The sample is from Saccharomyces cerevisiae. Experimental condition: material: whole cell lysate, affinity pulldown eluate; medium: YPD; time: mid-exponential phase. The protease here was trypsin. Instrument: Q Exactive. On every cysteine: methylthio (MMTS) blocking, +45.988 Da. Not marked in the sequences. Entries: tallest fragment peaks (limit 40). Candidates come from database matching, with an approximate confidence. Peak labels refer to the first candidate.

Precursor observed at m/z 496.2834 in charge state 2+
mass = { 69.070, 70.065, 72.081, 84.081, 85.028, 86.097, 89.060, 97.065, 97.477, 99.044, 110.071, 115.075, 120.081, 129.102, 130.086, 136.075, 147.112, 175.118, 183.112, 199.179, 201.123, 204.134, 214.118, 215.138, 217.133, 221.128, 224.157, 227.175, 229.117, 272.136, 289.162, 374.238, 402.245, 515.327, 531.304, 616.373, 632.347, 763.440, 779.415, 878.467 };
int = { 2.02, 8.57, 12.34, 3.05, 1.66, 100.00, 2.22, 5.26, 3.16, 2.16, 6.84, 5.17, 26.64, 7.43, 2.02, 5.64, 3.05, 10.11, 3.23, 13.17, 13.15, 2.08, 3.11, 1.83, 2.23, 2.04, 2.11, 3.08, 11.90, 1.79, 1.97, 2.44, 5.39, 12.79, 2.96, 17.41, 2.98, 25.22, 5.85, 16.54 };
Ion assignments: 175.118 y1+ +R; 289.162 y2+ +N; 402.245 y3+ +L; 515.327 y4+ +L; 616.373 y5+ +T; 763.440 y6+ +F; 878.467 y7+ +D; 229.117 b2+ +ID; 272.136 y2-NH3+; 201.123 a2+; 199.179 internal LL-CO; 215.138 internal TL; 227.175 internal LL; 86.097 immonium L/I; 120.081 immonium F
Candidates, best first:
1. IDFTLLNR | very high
Mods: none
Calculated monoisotopic mass: 990.5498 Da
Matched intensity: 72%
Bond coverage: 7 of 7
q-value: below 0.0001
Protein match: Pre-mRNA-splicing factor 8 (PRP8, P33334)
Species: Saccharomyces cerevisiae